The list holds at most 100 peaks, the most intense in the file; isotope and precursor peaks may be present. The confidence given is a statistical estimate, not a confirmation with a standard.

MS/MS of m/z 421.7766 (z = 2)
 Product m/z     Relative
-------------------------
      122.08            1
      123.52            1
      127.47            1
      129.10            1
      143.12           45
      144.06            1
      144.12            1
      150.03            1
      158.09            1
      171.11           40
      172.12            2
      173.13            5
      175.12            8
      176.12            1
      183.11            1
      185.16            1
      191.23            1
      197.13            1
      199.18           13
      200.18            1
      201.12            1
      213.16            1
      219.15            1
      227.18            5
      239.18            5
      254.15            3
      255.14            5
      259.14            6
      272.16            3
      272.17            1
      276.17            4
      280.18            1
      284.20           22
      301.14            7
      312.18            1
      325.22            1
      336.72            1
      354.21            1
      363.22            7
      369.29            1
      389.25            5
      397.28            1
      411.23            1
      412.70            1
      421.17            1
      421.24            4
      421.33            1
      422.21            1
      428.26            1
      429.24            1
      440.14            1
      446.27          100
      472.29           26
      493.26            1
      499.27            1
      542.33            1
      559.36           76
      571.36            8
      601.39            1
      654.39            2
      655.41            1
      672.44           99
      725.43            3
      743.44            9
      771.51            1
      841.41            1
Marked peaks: y1 175.12, y2 276.17, y3 389.25, y4 446.27, y5 559.36, y5^2+ 280.18, y6 672.44, y6^2+ 336.72, y7 771.51, b2 171.11, b3 284.20, b4 397.28, y1-NH3 158.09, y2-NH3 259.14, y4-H2O 428.26, y4-NH3 429.24, y5-NH3 542.33, y6-NH3 655.41, a2 143.12, a4 369.29, internal VL-CO 185.16, internal LL-CO 199.18, internal VL 213.16, internal LL 227.18, internal GIT-H2O 254.15, internal GIT 272.16, a2 iso1 144.12, b2 iso1 172.12, y1 iso1 176.12, internal LL-CO iso1 200.18
Proposed sequence: AVLLGITR
Assignment confidence: 0.99
Lower-ranked matches: none in contention
Mods: none
Molecular formula: C38H71N11O10
Calculated mass: 841.5385 Da
Precursor mass error: +0.1 ppm
Backbone bonds with an ion: 7 of 7
Protein: DNA-directed RNA polymerase subunit beta'' (rpoC2, P56764)
Residues: 1264-1271
Organism: Arabidopsis thaliana
Order not shown by the fragments: none

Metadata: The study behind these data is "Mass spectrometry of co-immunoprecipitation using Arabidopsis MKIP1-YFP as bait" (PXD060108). Species: Arabidopsis thaliana. The sample: strain: Col-0; extract: anti-YFP co-immunoprecipitate. Enzymatic digestion was performed using trypsin. The measurements were made on Q Exactive. Fragment peaks have been charge-reduced to 1+ wherever their charge could be determined.